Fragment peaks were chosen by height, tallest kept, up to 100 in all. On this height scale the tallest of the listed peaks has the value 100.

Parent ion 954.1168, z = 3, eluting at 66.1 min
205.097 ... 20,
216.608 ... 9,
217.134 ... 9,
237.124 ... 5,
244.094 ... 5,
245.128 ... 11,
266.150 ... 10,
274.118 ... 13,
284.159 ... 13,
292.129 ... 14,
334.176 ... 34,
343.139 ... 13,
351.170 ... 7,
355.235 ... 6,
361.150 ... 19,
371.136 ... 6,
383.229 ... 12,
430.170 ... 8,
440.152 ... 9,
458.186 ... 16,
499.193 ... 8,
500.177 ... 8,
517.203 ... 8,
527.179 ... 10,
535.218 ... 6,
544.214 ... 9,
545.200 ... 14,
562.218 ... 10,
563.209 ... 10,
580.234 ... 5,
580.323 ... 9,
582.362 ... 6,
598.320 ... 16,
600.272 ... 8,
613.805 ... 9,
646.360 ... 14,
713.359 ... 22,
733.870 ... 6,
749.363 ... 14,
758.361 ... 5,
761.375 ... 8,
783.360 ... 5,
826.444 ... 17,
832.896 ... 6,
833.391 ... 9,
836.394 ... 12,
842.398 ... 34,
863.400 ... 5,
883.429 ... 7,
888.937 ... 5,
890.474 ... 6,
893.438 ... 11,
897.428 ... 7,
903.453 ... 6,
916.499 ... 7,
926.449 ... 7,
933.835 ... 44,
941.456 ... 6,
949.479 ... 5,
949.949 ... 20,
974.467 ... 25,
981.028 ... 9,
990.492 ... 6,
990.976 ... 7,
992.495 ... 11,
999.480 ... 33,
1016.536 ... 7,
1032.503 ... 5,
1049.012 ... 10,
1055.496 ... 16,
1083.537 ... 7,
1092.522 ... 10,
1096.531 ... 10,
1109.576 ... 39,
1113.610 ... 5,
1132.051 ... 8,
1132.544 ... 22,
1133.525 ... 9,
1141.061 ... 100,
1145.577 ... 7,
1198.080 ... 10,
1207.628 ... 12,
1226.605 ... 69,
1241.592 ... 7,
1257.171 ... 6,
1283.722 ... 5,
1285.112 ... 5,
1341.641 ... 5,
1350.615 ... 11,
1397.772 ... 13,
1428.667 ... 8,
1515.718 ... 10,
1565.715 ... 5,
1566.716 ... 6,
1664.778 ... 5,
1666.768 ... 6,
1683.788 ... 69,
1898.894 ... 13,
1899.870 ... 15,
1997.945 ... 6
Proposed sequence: GFSSSNPSVVSQPASSDPHRSPFGNPFA
Chance of being right: 99%
Runners-up: -
Modifications: none
Formula: C125H182N36O42
Calculated monoisotopic mass: 2859.3212 Da
Precursor error: +2.6 ppm
Intensity explained: 58%
Cleavages seen: 19 of 27
Protein match: Disabled homolog 2 (Dab2, P98078)
Organism: Mus musculus
Order not shown by the fragments: G1-F2, S11-Q12, P13-A14, P18-H19, P22-N25, F27-A28
Marked peaks: y2 237.124, y3 334.176, y7 749.363, y8 836.394, y9 992.495, y11 1226.605, y11^2+ 613.805, y12 1341.641, y13 1428.667, y14 1515.718, y14^2+ 758.361, y16 1683.788, y16^2+ 842.398, y18 1898.894, y18^2+ 949.949, y19 1997.945, y19^2+ 999.480, y20^2+ 1049.012, y21^2+ 1092.522, y22^2+ 1141.061, y23^2+ 1198.080, y24^2+ 1241.592, y25^2+ 1285.112, b2 205.097, b3 292.129, b6 580.234, b9 863.400, y16-NH3 1666.768, y16-H2O^2+ 833.391, y17-H2O^2+ 897.428, y19-NH3^2+ 990.976, y21-H2O^2+ 1083.537, y22-H2O^2+ 1132.051, y22-NH3^2+ 1132.544, b3-H2O 274.118, b4-H2O 361.150, b6-H2O 562.218, b6-NH3 563.209, int. PF-CO 217.134, int. PF 245.128, int. PSV-H2O 266.150, int. PSV 284.159, int. PSVV 383.229, int. PASSD 458.186, int. PSVVSQ 598.320

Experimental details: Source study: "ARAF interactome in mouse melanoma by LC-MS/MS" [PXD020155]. The specimen is from Mus musculus. Peptides were produced with trypsin as the protease. Mass spectrometer: Q Exactive HF-X. Fragmentation method: HCD.